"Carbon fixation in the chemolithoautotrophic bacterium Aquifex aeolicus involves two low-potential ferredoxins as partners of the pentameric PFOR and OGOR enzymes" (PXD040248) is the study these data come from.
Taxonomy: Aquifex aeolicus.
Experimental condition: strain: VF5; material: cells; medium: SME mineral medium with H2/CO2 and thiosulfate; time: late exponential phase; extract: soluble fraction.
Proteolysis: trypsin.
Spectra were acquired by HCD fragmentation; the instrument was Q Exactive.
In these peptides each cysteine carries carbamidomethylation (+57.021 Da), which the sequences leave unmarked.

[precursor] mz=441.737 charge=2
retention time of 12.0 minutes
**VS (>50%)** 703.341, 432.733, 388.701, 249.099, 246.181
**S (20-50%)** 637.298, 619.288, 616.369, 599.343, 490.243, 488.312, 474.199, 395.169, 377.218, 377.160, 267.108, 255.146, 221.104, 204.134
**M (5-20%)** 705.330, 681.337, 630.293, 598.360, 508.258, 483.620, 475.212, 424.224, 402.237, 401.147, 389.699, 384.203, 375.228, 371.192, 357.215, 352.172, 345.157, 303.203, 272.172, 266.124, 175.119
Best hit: EHQIEVK
ID confidence: 99%
Calculated monoisotopic mass: 881.4607 Da
Backbone bonds with an ion: 5 of 6
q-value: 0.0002
Protein match: Translation initiation factor IF-3 (infC, O67653)
Location: 84-90
Taxon: Aquifex aeolicus
Order taken from the database: V6-K7
Fragment ions:
y2: 246.181
precursor-H2O(2+): 432.733
b2-H2O: 249.099
b3-H2O: 377.160
b2: 267.108
y6(2+): 377.218
y5: 616.369
b4-H2O: 490.243
y5-NH3: 599.343
y4: 488.312
b3: 395.169
b5-H2O: 619.288
b5: 637.298
y5-H2O: 598.360
y3: 375.228
b4: 508.258
internal-HQ: 266.124
internal-QIE: 371.192
y3-H2O: 357.215